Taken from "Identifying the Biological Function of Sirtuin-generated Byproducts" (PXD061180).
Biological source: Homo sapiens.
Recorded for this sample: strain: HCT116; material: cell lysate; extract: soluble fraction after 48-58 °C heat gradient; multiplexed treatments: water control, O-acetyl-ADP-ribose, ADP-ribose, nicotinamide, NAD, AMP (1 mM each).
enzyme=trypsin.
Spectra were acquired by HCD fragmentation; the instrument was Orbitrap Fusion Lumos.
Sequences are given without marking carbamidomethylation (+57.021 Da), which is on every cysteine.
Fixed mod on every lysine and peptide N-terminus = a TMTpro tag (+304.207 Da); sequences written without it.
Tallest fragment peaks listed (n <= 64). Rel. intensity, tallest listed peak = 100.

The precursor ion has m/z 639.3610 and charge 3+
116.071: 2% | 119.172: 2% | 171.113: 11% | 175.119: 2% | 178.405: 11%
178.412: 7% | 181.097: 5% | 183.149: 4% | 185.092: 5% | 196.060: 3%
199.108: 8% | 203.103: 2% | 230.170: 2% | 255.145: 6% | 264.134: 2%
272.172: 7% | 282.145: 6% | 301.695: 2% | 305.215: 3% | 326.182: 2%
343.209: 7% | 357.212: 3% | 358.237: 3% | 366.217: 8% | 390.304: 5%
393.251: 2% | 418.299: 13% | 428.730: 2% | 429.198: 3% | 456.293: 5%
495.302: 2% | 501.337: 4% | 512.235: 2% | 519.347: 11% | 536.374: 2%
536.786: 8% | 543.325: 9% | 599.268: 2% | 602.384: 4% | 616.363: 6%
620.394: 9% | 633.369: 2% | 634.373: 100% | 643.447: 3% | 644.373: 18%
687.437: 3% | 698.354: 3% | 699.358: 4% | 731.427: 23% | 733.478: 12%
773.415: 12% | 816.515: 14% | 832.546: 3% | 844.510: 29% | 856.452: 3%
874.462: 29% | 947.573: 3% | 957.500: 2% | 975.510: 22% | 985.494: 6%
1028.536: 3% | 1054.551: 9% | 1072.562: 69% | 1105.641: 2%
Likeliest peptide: LTDPIPTTETSIAPR, 99%
Modifications: only the fixed ones
Molecular formula: C78[13C]7H143N19[15N]2O28
Calculated monoisotopic mass: 1915.0587 Da
Backbone bonds with an ion: 14 of 14
Protein match: AP2-associated protein kinase 1 (AAK1, Q2M2I8)
Location: 353-367
Taxon: Homo sapiens
Ion assignments:
| m/z | ion |
|---|---|
| 175.119 | y1 +R |
| 272.172 | y2 +P |
| 343.209 | y3 +A |
| 456.293 | y4 +I |
| 543.325 | y5 +S |
| 644.373 | y6 +T |
| 773.415 | y7 +E |
| 874.462 | y8 +T |
| 975.510 | y9 +T |
| 1072.562 | y10 +P |
| 536.786 | y10++ |
| 418.299 | b1 +L |
| 519.347 | b2 +T |
| 634.373 | b3 +D |
| 731.427 | b4 +P |
| 844.510 | b5 +I |
| 255.145 | y2-NH3 |
| 326.182 | y3-NH3 |
| 856.452 | y8-H2O |
| 428.730 | y8-H2O++ |
| 957.500 | y9-H2O |
| 1054.551 | y10-H2O |
| 501.337 | b2-H2O |
| 616.363 | b3-H2O |
| 390.304 | a1 |
| 816.515 | a5 |
| 171.113 | int PT-CO |
| 181.097 | int PT-H2O |
| 185.092 | int TT-H2O |
| 199.108 | int PT |
| 203.103 | int TT |
| 429.198 | int PTTE |
| 305.215 | cleaved tag |